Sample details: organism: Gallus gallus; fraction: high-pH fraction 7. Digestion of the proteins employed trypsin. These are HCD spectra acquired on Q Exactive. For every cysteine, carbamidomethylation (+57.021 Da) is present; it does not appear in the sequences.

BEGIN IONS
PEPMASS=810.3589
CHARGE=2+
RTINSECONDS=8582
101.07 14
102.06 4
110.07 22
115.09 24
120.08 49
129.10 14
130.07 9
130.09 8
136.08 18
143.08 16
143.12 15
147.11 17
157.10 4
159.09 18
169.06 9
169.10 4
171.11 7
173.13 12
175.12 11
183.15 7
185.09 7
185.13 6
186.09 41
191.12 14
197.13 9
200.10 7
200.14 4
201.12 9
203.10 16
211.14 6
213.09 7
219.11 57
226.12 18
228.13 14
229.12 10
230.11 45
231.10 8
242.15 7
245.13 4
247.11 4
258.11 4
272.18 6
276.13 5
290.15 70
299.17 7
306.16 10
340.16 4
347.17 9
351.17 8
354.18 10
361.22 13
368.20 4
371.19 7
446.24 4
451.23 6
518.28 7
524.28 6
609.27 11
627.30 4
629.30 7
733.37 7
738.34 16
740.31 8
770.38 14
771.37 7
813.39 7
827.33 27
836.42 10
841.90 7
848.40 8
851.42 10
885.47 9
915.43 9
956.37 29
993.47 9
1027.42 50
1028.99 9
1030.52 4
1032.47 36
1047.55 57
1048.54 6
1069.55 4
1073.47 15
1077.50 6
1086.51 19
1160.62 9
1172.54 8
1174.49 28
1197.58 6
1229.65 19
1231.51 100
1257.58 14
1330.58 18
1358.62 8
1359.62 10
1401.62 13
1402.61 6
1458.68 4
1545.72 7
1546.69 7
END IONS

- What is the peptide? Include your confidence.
  FAAVGFAESMSSEMR
Assignment confidence: 90%
Other candidates: none

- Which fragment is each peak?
  102.06 is immonium E | 120.08 is immonium F | 175.12 is y1 | 191.12 is a2 | 219.11 is b2 | 228.13 is internal AVG | 242.15 is internal AAV | 290.15 is b3 | 299.17 is internal AAVG | 306.16 is y2 | 446.24 is b5 | 609.27 is y5 | 740.31 is y6 | 827.33 is y7 | 956.37 is y8 | 1027.42 is y9 | 1174.49 is y10 | 1231.51 is y11 | 1330.58 is y12 | 1401.62 is y13

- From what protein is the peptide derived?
  Short chain dehydrogenase/reductase family 16C, member 5 (SDR16C5, A0A8V0XIB1, Gallus gallus), residues 362 to 376; number of other genes with the same peptide: 1.

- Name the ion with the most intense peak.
  mz=1231.51; ion=y11; description=the last 11 residues (GFAESMSSEMR), charge 1+

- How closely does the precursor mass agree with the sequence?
  Using the theoretical m/z of 810.3633, one obtains an error of -5.4 ppm.